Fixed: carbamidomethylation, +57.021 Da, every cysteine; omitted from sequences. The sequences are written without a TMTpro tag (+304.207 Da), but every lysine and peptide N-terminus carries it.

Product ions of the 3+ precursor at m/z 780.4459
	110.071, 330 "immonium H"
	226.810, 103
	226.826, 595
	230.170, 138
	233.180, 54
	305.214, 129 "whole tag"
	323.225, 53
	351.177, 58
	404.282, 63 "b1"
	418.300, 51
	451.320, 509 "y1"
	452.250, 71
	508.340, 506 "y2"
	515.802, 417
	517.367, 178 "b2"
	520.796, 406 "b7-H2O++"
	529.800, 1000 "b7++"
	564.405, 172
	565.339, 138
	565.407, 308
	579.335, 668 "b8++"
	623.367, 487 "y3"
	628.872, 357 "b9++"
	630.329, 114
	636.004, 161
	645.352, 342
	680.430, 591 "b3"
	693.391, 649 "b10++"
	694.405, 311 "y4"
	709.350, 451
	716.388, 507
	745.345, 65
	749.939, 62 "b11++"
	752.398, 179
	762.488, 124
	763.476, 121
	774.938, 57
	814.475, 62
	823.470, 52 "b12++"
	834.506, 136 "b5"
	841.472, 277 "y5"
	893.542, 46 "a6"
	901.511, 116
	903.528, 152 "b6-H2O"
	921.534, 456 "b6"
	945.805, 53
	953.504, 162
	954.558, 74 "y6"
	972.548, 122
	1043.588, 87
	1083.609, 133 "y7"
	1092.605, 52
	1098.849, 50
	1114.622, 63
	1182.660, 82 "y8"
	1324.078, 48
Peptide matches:
1) VLYPGSHVVEIFAN[Deamidated]GK, 99%
Modified residues: deamidation on N14; Precursor error: -1.0 ppm; Share of listed intensity explained: 60%; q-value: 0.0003; Species: Bdellovibrio bacteriovorus; Residues the ladder does not order: P4-G5

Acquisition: The digesting enzyme was trypsin. Run on Orbitrap Fusion Lumos.